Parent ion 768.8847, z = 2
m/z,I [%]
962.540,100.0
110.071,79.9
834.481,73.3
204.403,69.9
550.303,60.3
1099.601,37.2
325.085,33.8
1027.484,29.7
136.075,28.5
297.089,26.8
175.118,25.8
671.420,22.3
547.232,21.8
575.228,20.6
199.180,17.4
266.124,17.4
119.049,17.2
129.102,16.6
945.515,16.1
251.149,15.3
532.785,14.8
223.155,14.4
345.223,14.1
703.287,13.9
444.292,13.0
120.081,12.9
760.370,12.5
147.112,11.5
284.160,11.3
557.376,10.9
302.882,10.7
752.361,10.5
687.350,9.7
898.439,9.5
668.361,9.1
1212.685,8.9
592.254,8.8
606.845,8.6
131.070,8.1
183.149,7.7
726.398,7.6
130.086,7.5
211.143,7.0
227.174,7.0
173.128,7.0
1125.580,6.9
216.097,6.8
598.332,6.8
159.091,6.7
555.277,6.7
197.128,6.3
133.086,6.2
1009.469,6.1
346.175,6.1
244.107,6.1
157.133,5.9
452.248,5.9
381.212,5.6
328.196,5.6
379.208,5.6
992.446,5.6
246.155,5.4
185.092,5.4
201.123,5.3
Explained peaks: -
Call: no peptide assigned

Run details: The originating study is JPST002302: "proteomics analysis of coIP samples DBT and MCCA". The sample originates from Mus musculus. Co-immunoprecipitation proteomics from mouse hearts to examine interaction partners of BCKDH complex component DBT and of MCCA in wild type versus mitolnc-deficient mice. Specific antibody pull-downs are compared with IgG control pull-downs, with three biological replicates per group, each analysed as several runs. Recorded for this sample: treatment: anti-MCCA antibody pull-down. Digestion of the proteins employed trypsin. Instrument = Q Exactive; fragmentation = HCD.